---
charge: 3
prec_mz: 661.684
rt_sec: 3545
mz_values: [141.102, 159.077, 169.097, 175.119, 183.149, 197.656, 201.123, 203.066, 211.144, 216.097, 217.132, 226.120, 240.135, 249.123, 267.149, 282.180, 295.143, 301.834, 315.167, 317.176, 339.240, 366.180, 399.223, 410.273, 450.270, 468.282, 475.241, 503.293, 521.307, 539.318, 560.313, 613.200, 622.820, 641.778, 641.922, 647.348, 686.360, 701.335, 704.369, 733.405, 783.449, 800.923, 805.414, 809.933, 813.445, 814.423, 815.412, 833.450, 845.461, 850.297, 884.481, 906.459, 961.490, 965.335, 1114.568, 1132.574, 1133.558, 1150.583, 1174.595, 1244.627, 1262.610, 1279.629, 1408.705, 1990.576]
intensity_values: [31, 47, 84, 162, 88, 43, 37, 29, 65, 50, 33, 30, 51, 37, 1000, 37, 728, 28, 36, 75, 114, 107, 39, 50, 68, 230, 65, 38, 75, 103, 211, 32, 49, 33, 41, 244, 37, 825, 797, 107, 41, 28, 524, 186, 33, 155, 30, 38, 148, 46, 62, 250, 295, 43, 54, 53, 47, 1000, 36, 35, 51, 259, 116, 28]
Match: FFAPLKEPFTTGSGSQLR, very high, 99%
Modified residues: none
Formula: C92H139N23O26
Calculated mass: 1982.0262 Da
Matched intensity: 68%
Backbone bonds with an ion: 11 of 17
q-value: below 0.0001
From protein: HAD-like protein (SMACR_06527, A0A8S8ZGS7)
Residues the ladder does not order: P4-K6, P8-F9, S15-L17
Labelled peaks:
m/z 267.149: a2
m/z 1150.583: y11
m/z 704.369: y7
m/z 295.143: b2
m/z 805.414: y8
m/z 1279.629: y12
m/z 906.459: y9
m/z 647.348: y6
m/z 468.282: internal-PLKE
m/z 560.313: y5
m/z 175.119: y1
m/z 339.240: internal-PLK
m/z 366.180: b3
m/z 183.149: internal-PL-CO
m/z 169.097: internal-AP
m/z 211.144: internal-PL
m/z 1132.574: y11-H2O
m/z 1262.610: y12-NH3
m/z 410.273: internal-APLK
m/z 216.097: internal-SQ
m/z 159.077: internal-TG
m/z 1133.558: y11-NH3
m/z 503.293: y4
m/z 833.450: b7
m/z 282.180: internal-APL
m/z 686.360: y7-H2O
m/z 249.123: internal-FT
m/z 315.167: y6-H2O^2+
m/z 141.102: internal-AP-CO
m/z 800.923: y15-NH3^2+

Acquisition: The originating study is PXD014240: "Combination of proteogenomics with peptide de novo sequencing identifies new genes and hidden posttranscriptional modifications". The specimen is from Sordaria macrospora. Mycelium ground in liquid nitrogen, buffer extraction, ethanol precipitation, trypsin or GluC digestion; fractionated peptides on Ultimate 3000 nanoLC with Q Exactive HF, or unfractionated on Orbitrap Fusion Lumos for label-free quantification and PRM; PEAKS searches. Sample conditions: strain: R19027 (wild type); genotype: wild type; genome: PRJNA391581; material: mycelium; time: 7 days; medium: BMM liquid medium; method: trypsin digestion, pH 8. Proteolytic enzyme: trypsin.